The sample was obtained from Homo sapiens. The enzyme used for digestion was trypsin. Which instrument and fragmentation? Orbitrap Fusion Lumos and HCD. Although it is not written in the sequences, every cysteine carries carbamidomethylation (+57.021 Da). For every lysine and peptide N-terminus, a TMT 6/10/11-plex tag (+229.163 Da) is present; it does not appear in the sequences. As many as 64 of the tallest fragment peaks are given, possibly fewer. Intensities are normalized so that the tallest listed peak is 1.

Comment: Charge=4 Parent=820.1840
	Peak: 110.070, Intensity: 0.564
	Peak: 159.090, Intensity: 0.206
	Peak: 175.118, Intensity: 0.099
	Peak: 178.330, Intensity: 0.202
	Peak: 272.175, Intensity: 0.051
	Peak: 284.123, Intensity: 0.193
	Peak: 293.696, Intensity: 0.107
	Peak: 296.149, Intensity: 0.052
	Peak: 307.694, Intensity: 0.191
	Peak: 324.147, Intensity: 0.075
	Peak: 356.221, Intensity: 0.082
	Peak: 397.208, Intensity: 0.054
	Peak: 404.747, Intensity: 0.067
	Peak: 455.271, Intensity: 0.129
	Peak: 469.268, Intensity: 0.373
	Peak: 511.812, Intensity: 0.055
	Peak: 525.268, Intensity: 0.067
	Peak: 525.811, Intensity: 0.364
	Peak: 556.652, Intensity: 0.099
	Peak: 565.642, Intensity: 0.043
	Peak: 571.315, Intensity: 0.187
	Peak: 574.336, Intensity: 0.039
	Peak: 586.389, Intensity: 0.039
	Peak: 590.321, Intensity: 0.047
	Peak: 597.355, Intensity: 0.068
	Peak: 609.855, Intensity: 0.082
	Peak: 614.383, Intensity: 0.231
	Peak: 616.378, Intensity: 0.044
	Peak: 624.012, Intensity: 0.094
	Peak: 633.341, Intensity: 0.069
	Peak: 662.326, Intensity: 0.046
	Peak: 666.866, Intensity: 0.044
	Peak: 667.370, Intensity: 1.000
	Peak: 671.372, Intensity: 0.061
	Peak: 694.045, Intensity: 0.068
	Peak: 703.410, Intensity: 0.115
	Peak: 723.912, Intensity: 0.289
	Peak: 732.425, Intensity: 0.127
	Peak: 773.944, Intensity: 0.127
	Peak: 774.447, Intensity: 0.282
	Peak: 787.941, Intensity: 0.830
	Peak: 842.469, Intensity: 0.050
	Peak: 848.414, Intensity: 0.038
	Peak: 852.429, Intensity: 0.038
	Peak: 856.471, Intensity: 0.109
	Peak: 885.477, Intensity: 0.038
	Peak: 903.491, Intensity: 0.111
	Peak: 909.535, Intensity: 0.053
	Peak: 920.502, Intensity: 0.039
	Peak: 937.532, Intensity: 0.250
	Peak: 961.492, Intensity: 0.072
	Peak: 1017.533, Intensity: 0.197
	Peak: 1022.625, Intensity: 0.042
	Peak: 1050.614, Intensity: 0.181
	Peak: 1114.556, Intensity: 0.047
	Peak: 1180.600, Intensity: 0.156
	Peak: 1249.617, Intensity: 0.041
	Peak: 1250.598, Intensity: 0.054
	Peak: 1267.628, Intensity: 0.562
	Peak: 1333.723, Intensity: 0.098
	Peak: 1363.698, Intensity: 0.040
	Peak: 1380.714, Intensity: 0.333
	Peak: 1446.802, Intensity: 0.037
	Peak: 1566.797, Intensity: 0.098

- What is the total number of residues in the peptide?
  26 residues long.

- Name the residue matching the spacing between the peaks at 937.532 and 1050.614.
  The spacing of 113.082 matches leucine or isoleucine (L/I), whose residue mass is 113.084.

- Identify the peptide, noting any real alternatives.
  RVEPPELPADLQHWISYNEASSQLLR
Estimated probability: 99%
Competing matches: none found

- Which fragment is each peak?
  667.37: b10 2+
787.94: b12 2+
110.07: immonium H
1267.63: y11
469.27: b6 2+
525.81: b7 2+
1380.71: y12
723.91: b11 2+
774.45: y7
937.53: b6
614.38: b3
159.09: immonium W
1017.53: y9
284.12: int. PAD
307.69: b3 2+
571.32: b13 3+
1050.61: b7
1180.60: y10
703.41: y6
903.49: y8
856.47: b13 2+
175.12: y1
1566.80: y13
1333.72: b10
356.22: b4 2+
609.86: b9 2+
324.15: int. HW
633.34: b14 3+
597.36: b3-NH3
404.75: b5 2+
525.27: int. PADLQ
1250.60: y11-NH3
397.21: int. LPAD
909.54: a6
296.15: int. HW-CO
1114.56: y19 2+
662.33: int. PADLQH
616.38: y5
1022.63: a7
1249.62: y11-H2O
920.50: b6-NH3
586.39: a3
574.34: b8 2+
885.48: y8-H2O
852.43: y14 2+

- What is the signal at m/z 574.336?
  mz=574.336; ion=b8 2+; description=the first 8 residues (RVEPPELP), charge 2+

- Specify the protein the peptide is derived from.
  Protein THEM6 (THEM6, Q8WUY1), residues 171 to 196.

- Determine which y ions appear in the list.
  y1, y5, y6, y7, y8, y9, y10, y11, y12, y13, y14 and y19.